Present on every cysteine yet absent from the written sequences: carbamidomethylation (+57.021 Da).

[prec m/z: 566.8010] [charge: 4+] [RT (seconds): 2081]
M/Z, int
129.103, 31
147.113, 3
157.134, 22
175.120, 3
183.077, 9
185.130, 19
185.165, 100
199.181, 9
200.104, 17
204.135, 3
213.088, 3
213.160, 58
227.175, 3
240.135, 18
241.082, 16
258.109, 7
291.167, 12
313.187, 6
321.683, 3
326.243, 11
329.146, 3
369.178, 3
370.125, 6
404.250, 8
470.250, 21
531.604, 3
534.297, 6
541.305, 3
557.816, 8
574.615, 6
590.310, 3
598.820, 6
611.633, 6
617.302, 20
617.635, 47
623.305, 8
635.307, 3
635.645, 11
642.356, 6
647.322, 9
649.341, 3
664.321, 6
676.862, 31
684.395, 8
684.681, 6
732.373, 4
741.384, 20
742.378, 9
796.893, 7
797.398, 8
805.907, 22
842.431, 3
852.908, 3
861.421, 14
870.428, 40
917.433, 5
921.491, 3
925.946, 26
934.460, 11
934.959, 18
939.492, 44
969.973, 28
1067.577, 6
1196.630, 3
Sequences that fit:
1. VILAQEEEGVEKPAETHLSGK, secure, 99%
PTMs: none
Formula: C98H162N26O35
Theoretical neutral mass: 2263.1696 Da
Precursor error: +2.3 ppm
Share of listed intensity explained: 76%
Cleavages seen: 17 of 20
From protein: DDRGK domain-containing protein 1 (DDRGK1, Q96HY6)
Position in protein: 96-116
Organism: Homo sapiens
Order taken from the database: V1-I2, G9-V10, A14-E15
Fragment annotation:
ion	m/z
y_1	147.113
y_2	204.135
y_3	291.167
y_4	404.250
y_5	541.305
y_6	642.356
y_6++	321.683
y_8	842.431
y_9	939.492
y_9++	470.250
y_10	1067.577
y_10++	534.297
y_11	1196.630
y_11++	598.820
y_13++	676.862
y_14++	741.384
y_15++	805.907
y_16++	870.428
y_17++	934.460
y_17+++	623.305
y_18++	969.973
y_19+++	684.681
b_2	213.160
b_3	326.243
y_1-H2O	129.103
y_9-H2O	921.491
y_11-NH3++	590.310
y_14-H2O++	732.373
y_15-H2O++	796.893
y_15-NH3++	797.398
y_16-H2O++	861.421
y_17-NH3++	925.946
a_2	185.165
LA-CO internal	157.134
LA internal	185.130
IL-CO internal	199.181
AQ internal	200.104
IL internal	227.175
QE internal	258.109
LAQ internal	313.187
AQE internal	329.146
y_17++ 13C	934.959

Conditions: The sample was sourced from Homo sapiens. The method of fragmentation was HCD.